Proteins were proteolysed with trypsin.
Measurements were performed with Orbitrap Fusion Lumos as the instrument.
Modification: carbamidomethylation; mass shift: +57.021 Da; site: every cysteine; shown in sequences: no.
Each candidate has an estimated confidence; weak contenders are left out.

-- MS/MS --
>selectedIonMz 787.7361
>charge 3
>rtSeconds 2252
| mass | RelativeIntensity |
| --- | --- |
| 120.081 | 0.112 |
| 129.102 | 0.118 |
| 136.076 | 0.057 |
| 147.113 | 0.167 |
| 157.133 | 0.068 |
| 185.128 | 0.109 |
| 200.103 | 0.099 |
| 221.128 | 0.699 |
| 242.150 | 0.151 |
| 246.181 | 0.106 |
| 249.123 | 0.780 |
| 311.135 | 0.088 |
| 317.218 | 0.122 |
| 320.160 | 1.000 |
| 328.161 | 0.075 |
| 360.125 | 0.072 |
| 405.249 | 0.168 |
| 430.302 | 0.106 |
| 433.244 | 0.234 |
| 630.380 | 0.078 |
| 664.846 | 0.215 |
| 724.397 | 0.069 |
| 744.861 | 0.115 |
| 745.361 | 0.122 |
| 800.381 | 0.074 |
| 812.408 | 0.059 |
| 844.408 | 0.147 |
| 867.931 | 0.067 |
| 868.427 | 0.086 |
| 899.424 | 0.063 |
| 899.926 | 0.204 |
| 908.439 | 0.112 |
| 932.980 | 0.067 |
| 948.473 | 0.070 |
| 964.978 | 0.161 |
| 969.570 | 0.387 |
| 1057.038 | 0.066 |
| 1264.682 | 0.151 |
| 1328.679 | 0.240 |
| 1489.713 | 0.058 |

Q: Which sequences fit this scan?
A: {"TFAIIQAQCPM[+15.9949]DPNKAEIAVK": 0.99}

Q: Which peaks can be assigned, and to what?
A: 320.160: b3+; 249.123: b2+; 221.128: a2+; 969.570: y9+; 1328.679: y12+; 433.244: b4+; 664.846: y12++; 899.926: y16-NH3++; 405.249: a4+; 147.113: y1+; 964.978: y17++; 242.150: internal IQ; 1264.682: y12-CH4SO+; 844.408: y15++; 317.218: y3+; 745.361: y13++ 13C; 129.102: y1-H2O+; 744.861: y13++; 908.439: y16++; 120.081: imm F; 185.128: internal AI; 246.181: y2+; 430.302: y4+; 200.103: internal QA; 630.380: y6+; 328.161: internal QAQ; 800.381: y14-NH3++; 157.133: internal AI-CO; 932.980: y17-CH4SO++; 1057.038: y19++; 899.424: y16-H2O++; 812.408: y15-CH4SO++

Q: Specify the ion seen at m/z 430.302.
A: The ion at m/z 430.302 is y4+, corresponding to the last 4 residues (IAVK), charge 1+.